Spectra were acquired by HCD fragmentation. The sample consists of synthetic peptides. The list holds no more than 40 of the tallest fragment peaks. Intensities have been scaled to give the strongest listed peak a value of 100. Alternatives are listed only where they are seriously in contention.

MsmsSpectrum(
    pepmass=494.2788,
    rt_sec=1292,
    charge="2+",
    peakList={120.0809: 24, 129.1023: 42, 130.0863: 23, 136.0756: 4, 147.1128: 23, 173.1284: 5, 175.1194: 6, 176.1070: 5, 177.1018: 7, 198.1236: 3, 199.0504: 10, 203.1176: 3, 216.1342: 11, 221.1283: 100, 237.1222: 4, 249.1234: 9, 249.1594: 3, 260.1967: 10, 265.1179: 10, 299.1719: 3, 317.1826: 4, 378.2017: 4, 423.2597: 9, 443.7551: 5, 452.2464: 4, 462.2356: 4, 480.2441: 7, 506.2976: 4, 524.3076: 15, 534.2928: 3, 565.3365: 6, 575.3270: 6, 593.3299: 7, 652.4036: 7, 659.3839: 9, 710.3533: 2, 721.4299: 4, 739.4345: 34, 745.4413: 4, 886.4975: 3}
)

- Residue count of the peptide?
  It contains 8 residues.

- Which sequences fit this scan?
  TFSKTYLK (prob. 0.99)

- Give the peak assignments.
  120.0809	imm F
129.1023	y1-H2O
130.0863	y1-NH3
136.0756	imm Y
147.1128	y1
198.1236	internal SK-H2O
216.1342	internal SK
221.1283	a2
237.1222	internal TY-CO
249.1234	b2
260.1967	y2
265.1179	internal TY
299.1719	internal SKT-H2O
317.1826	internal SKT
378.2017	internal TYL
423.2597	y3
443.7551	y7++
480.2441	internal SKTY
506.2976	y4-H2O
524.3076	y4
652.4036	y5
710.3533	b6-H2O
721.4299	y6-H2O
739.4345	y6
886.4975	y7

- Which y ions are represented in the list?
  y1, y2, y3, y4, y5, y6 and y7.